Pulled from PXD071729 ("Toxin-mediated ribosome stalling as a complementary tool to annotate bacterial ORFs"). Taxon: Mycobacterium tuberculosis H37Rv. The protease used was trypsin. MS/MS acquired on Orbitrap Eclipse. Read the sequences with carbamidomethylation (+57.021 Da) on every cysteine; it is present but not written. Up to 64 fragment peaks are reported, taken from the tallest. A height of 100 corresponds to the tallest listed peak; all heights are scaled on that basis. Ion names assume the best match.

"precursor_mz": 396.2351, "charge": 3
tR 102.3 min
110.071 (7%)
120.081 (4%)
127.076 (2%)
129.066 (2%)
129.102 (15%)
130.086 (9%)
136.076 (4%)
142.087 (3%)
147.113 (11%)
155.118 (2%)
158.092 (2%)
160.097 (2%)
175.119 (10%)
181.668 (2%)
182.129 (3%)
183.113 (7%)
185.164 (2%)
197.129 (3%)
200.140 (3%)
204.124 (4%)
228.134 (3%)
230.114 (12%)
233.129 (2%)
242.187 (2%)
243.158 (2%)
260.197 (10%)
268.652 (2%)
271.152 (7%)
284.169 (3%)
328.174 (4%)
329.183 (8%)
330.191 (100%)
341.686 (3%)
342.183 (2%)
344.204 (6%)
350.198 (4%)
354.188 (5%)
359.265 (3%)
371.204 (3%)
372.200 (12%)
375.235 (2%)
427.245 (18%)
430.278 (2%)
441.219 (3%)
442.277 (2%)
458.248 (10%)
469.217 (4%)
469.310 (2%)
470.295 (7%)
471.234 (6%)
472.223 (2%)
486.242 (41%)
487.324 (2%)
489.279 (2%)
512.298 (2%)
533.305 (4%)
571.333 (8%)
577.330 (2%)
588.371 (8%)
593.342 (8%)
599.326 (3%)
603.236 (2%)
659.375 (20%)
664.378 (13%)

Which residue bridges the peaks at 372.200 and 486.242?
The separation is 114.042, consistent with asparagine (N) at residue mass 114.043.

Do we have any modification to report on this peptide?
No reportable modification.

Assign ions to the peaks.
147.113 -> y1; 260.197 -> y2; 359.265 -> y3; 487.324 -> y4; 588.371 -> y5; 271.152 -> b3; 372.200 -> b4; 486.242 -> b5; 599.326 -> b6; 129.102 -> y1-H2O; 130.086 -> y1-NH3; 242.187 -> y2-H2O; 469.310 -> y4-H2O; 470.295 -> y4-NH3; 127.076 -> b3-H2O++; 354.188 -> b4-H2O; 469.217 -> b5-NH3; 341.686 -> b7-H2O++; 243.158 -> a3; 344.204 -> a4; 458.248 -> a5; 571.333 -> a6; 329.183 -> int TNL

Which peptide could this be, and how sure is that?
#1 RGGTNLTQVLK | firm

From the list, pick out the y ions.
y1, y2, y3, y4 and y5.

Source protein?
Integration host factor (mihF, P71658), residues 34 to 44.